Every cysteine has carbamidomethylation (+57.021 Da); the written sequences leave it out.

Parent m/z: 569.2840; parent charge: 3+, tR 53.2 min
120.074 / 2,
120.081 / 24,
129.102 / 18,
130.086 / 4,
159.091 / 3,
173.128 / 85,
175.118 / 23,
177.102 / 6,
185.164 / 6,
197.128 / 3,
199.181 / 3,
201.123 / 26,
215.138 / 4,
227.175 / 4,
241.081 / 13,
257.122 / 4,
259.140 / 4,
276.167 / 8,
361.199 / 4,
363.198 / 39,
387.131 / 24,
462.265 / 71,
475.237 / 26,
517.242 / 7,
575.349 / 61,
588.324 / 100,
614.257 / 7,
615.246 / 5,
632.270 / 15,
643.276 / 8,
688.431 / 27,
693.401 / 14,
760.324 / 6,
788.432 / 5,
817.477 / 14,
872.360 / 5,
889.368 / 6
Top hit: QQM[Oxidation]LDQEELLVSTR (0.99)
Modified residues: oxidation on M3
Elemental formula: C70H120N20O27S
Error: -3.0 ppm
Matched intensity: 48%
Bonds covered: 11 of 13
Organism: Homo sapiens
Stretches of unproven order: M3-L4
Interpreted peaks:
ion	m/z
y4	462.265
y5	575.349
y3	363.198
y6	688.431
b3-NH3	387.131
y1	175.118
b5	632.270
y7	817.477
y2	276.167
b5-H2O	614.257
b4	517.242
b6	760.324
b7	889.368
b5-NH3	615.246
LL internal	227.175
y2-NH3	259.140
b2	257.122
LL-CO internal	199.181

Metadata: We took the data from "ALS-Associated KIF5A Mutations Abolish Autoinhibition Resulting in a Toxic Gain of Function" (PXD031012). The analysed material came from Homo sapiens. The study asks how ALS-linked KIF5A mutations causing exon 27 skipping alter the motor protein's function and interactions. V5-tagged wild-type KIF5A or the ALS mutant lacking exon 27 was expressed in a neuroblastoma cell line, immunoprecipitated, and its interacting proteins were identified by LC-MS/MS. Anti-V5 immunoprecipitation from transfected SK-N-AS lysates, soft elution, short SDS-PAGE, in-gel trypsin digestion; nanoAcquity C18 nanoLC, 90 min gradient, Q Exactive positive ESI, top-10 DDA with HCD. Experimental condition: strain: SK-N-AS; material: cell lysate; genotype: V5-KIF5A wild type; treatment: anti-V5 immunoprecipitation; time: 24 h after transfection; extract: V5 immunoprecipitate eluate; method: nanoLC C18, positive mode, DDA, Q Exactive. Proteins were cut into peptides with trypsin.